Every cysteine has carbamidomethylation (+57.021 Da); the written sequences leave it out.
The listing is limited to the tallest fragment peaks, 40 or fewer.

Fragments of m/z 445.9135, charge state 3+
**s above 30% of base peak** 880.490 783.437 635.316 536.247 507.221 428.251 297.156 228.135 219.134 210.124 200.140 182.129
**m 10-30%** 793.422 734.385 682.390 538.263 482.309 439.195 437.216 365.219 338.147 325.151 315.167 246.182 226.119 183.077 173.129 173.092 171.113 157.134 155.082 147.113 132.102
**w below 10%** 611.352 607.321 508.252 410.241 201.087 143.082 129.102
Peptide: EAAALPTAEHVVK
Estimated confidence: 99%
Close rivals: none close
PTMs: none | Elemental formula: C59H98N16O19 | Calculated mass: 1334.7194 Da | Precursor mass error: -0.6 ppm | Bond coverage: 9 of 12 | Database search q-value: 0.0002 | From protein: Pyruvate dehydrogenase E1 component subunit beta, mitochondrial (pdhb-1, O44451) | Protein's organism: Caenorhabditis elegans | Observed mass: 1334.719 Da | Order taken from the database: E1-A2, A3-L5
Assigned peaks: 147.113 [y1] | 246.182 [y2] | 173.129 [y3(2+)] | 482.309 [y4] | 611.352 [y5] | 682.390 [y6] | 783.437 [y7] | 880.490 [y8] | 201.087 [b2] | 129.102 [y1-H2O] | 183.077 [b2-H2O] | 325.151 [b4-H2O] | 173.092 [a2] | 338.147 [int(AEH)] | 437.216 [int(AEHV)] | 439.195 [int(TAEH)] | 536.247 [int(PTAEH)] | 635.316 [int(PTAEHV)]

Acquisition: Source species: Caenorhabditis elegans. Conditions of this sample: strain: syp-4::ha(ie29); gfp::cosa-1(meIs8); genotype: HA-tagged SYP-4, GFP-tagged COSA-1; material: meiotic nuclei from germline; time: young adult (48 hours after L1); medium: peptone-enriched nematode growth medium with E. coli OP50; treatment: bait: anti-HA antibody (SYP-4::HA); extract: anti-HA immunoprecipitation, in-gel digestion. Digestion was done with chymotrypsin.